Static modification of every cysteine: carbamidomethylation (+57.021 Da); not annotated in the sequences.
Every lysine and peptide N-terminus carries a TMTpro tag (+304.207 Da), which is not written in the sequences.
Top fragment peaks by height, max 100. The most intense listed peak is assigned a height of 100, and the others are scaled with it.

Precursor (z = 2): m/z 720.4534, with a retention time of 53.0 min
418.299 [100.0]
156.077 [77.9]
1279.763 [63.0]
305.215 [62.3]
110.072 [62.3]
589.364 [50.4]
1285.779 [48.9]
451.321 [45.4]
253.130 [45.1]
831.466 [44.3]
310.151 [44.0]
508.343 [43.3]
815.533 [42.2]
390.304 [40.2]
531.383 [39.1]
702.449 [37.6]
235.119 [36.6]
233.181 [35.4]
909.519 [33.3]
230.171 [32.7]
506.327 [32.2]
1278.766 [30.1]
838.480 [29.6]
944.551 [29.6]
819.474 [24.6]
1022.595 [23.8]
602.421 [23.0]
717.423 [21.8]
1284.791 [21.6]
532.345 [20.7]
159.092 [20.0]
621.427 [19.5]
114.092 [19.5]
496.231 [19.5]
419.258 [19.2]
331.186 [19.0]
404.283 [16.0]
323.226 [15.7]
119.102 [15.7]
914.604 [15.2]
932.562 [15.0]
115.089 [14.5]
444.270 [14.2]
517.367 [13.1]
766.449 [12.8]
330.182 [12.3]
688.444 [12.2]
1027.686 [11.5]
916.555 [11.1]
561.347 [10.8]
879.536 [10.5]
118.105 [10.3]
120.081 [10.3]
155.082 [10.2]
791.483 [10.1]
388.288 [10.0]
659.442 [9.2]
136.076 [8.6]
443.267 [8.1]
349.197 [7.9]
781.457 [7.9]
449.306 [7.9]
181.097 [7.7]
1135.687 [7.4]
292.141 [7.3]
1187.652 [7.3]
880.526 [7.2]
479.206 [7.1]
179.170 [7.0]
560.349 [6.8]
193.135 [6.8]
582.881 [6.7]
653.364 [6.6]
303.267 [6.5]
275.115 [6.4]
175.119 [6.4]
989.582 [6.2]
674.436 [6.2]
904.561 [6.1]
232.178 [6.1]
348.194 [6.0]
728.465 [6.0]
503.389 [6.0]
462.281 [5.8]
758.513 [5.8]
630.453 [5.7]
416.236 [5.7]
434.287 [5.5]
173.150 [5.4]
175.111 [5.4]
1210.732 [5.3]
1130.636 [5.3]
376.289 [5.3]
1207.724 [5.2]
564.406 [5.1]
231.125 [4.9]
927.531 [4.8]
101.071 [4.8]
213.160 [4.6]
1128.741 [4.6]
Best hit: LIAGCIGK
Confidence in the match: high
Other candidates: none found
Chemical formula: C52[13C]14H116N12[15N]4O16S; Bond coverage: 7 of 7; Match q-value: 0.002; Source protein: Exportin-5 (XPO5, Q9HAV4); Protein's organism: Homo sapiens; Precursor neutral mass: 1438.892 Da; Stretches of unproven order: none
Assignments: 451.321 [y1] | 508.343 [y2] | 621.427 [y3] | 781.457 [y4] | 838.480 [y5] | 909.519 [y6] | 1022.595 [y7] | 418.299 [b1] | 531.383 [b2] | 602.421 [b3] | 659.442 [b4] | 819.474 [b5] | 932.562 [b6] | 989.582 [b7] | 390.304 [a1] | 503.389 [a2] | 791.483 [a5] | 904.561 [a6] | 305.215 [tag ion]

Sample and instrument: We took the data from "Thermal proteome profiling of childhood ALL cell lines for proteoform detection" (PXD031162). The specimen is from Homo sapiens. The sample: material: cells; health: childhood B cell precursor acute lymphoblastic leukemia; extract: soluble protein after heat treatment; fraction: 55. Enzymatic digestion was performed using trypsin. The mass spectrometer used was Q Exactive HF, with HCD as the fragmentation method.